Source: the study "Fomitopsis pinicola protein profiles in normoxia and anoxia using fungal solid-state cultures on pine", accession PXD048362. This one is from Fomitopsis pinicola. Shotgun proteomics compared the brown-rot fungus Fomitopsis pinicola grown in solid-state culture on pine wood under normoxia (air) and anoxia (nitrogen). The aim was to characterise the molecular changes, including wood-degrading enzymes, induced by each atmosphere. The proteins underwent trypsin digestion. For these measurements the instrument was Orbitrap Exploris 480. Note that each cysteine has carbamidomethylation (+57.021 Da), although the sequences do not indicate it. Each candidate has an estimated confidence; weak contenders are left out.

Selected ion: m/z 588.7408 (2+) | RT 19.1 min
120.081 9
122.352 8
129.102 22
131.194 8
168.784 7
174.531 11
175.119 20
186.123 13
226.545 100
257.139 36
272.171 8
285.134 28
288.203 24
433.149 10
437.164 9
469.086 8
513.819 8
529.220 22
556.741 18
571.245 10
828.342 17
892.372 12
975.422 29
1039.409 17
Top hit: HFEDDM(+15.99)NPR [very high]
PTMs: oxidation on M6; Chemical formula: C48H69N15O18S; Calculated monoisotopic mass: 1175.4666 Da; Bond coverage: 4 of 8
Fragment ions: a(2) 257.14; y(8)-CH4SO 975.42; b(2) 285.13; y(1) 175.12; precursor-CH4SO++ 556.74; y(8) 1039.41; y(7)-CH4SO 828.34; imm F 120.08; y(2) 272.17